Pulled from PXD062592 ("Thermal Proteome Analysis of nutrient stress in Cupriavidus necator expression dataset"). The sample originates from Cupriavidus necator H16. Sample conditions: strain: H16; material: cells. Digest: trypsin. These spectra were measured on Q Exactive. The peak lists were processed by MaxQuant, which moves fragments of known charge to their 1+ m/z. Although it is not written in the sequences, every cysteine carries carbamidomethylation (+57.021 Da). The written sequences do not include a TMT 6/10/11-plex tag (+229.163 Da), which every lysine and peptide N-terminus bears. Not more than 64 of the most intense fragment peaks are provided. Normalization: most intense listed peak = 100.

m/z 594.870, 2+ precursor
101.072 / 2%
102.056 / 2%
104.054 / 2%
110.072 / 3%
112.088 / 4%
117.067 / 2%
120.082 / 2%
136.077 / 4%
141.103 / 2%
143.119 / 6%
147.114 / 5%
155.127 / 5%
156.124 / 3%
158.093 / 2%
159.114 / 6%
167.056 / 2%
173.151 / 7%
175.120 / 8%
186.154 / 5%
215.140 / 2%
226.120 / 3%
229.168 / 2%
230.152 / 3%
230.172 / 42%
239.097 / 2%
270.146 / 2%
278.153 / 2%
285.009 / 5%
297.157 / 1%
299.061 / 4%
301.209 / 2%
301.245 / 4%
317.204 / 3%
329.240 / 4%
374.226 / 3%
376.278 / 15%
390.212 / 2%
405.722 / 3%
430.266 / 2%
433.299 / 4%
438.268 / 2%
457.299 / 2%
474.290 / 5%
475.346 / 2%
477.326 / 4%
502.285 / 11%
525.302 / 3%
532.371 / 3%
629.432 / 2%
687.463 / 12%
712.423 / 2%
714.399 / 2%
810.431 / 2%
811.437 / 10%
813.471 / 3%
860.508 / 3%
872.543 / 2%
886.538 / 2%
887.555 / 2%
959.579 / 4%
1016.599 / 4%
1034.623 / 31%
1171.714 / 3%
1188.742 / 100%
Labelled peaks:
* 376.278 = y1 +K
* 477.326 = y2 +T
* 687.463 = y4 +PL
* 872.543 = y6 +GQ
* 317.204 = b1 +S
* 374.226 = b2 +G
* 502.285 = b3 +Q
* 712.423 = b5 +PL
* 813.471 = b6 +T
* 474.290 = a3
* 1188.742 = prec
* 101.072 = immonium Q
* 230.172 = whole tag
Top candidate: SGQPLTK
Confidence: fairly high, 95%
Next best: -
Explained intensity: 52%; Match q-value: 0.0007; Observed mass: 1187.725 Da